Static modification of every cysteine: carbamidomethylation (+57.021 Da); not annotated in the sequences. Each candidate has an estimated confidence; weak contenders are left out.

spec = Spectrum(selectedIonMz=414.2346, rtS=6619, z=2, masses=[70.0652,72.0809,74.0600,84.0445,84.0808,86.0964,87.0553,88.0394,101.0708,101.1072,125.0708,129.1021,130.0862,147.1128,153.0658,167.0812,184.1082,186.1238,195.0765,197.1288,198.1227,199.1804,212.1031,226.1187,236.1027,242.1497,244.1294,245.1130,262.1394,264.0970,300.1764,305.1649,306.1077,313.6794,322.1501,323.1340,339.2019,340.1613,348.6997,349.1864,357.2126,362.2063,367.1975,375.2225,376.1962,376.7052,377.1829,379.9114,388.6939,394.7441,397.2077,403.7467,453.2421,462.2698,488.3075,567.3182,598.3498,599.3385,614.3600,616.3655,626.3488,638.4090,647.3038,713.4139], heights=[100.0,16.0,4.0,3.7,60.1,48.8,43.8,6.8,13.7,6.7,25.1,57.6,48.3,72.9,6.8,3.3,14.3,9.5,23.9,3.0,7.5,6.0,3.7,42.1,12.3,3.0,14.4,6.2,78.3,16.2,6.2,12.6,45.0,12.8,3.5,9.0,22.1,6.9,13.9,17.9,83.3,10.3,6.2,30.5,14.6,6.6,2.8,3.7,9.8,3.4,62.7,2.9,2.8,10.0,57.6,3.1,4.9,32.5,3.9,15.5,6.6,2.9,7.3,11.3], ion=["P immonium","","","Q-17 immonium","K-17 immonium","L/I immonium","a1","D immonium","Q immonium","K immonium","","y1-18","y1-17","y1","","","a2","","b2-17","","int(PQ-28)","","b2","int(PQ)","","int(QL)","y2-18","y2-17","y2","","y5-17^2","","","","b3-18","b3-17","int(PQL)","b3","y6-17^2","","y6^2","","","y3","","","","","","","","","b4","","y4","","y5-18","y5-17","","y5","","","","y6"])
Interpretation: NPQLIDK 99%
Modified residues: none
Bond coverage: 6 of 6
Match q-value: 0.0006

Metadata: Recorded for this sample: organism: Helicobacter pylori. Proteolytic enzyme: trypsin.